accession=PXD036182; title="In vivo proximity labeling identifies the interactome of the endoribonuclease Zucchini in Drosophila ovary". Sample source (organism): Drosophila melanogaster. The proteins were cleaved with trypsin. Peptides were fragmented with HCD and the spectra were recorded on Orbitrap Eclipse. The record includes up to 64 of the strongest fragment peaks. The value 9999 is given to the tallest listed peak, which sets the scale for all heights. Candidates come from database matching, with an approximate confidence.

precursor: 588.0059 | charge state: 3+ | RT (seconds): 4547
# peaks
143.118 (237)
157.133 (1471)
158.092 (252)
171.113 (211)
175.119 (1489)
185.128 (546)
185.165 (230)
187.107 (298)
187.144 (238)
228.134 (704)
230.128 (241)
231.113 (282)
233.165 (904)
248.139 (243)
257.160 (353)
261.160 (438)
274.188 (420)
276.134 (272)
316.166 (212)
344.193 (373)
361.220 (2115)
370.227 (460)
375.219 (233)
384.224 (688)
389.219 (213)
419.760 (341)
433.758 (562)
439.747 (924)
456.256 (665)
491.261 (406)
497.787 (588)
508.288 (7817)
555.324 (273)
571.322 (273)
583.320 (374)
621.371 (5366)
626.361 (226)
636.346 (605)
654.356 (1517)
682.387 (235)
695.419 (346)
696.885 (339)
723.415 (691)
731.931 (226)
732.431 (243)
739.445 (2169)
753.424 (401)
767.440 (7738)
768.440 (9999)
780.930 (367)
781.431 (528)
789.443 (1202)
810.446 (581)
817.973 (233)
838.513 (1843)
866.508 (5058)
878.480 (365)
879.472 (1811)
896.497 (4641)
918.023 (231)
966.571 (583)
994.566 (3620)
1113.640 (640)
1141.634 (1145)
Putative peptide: AIDRPTLVQFLFSVR [99%]
Formula: C82H132N22O21 | Error: +1.2 ppm | Intensity explained: 93% | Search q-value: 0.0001 | Source protein: Protein farnesyltransferase subunit beta (Fntb, Q9VEV7) | Location: 158-172 | Precursor neutral mass: 1760.996 Da
Peak assignments: y1 at 175.119, y2 at 274.188, y3 at 361.220, y4 at 508.288, y5 at 621.371, y6 at 768.440, y7 at 896.497, y12^2 at 731.931, y13^2 at 789.443, b2 at 185.128, b4 at 456.256, b6 at 654.356, b7 at 767.440, b7^2 at 384.224, b8 at 866.508, b8^2 at 433.758, b9 at 994.566, b9^2 at 497.787, b10 at 1141.634, b10^2 at 571.322, y1-17 at 158.092, y2-17 at 257.160, y3-17 at 344.193, y4-17 at 491.261, y7-18 at 878.480, y7-17 at 879.472, y7-18^2 at 439.747, y12-17^2 at 723.415, y13-17^2 at 780.930, b6-18 at 636.346, b7-18^2 at 375.219, a2 at 157.133, a6 at 626.361, a7 at 739.445, a8 at 838.513, a9 at 966.571, a10 at 1113.640, internal-SV at 187.107, internal-VQ at 228.134, internal-FL-28 at 233.165, internal-QF-28 at 248.139, internal-FL at 261.160, internal-QF at 276.134, internal-QFL at 389.219, y12^2 iso1 at 732.431, y13-17^2 iso1 at 781.431